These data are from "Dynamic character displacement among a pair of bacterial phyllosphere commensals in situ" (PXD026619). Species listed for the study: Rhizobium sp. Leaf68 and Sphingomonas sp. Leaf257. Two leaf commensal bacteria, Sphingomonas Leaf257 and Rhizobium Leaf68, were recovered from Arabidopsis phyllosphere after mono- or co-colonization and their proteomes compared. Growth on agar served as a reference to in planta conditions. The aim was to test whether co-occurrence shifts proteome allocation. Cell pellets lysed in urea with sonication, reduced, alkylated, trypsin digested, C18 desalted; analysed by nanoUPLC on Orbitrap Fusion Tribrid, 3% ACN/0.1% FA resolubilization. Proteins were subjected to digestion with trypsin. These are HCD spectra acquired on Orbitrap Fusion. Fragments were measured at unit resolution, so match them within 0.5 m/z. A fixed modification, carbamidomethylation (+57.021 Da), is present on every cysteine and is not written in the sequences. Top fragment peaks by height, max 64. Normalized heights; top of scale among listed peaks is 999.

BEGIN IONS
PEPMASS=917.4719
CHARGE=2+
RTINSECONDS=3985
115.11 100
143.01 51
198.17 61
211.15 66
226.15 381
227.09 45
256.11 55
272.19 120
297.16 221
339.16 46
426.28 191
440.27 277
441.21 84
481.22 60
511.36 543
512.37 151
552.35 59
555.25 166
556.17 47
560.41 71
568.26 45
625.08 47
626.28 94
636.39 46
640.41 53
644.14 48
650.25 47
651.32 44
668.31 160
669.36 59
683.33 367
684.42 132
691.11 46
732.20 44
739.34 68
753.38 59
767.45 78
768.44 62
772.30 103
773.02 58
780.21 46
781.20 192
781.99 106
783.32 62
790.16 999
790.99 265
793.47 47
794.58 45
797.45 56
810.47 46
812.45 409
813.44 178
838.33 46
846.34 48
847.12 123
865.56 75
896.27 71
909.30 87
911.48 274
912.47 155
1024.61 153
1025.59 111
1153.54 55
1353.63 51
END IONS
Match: AALPQAEELVEGDAPAPR
ID confidence: firm
Monoisotopic mass: 1832.9268 Da
Error: +1.3 ppm
Bond coverage: 13 of 17
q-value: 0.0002
Source protein: DEAD/DEAH box helicase (N4G62_11315, A0ABU5LRQ4)
Position in protein: 425-442
Neutral mass: 1832.929 Da
Order not fixed by the main ion series: P4-Q5, P15-A16, P17-R18
Annotated peaks:
a2 115.11
b2 143.01
b3 256.11
y2 272.19
y4 440.27
y4 isotope 441.21
b5 481.22
y5 511.36
y5 isotope 512.37
b6 552.35
y6 626.28
y13-H2O 2+ 668.31
y7 683.33
y7 isotope 684.42
y15 2+ 790.16
b8-NH3 793.47
b8 810.47
y8 812.45
y8 isotope 813.44
parent-NH3 2+ 909.30
y9 911.48
y9 isotope 912.47
y10 1024.61
y10 isotope 1025.59
y11 1153.54
y13 1353.63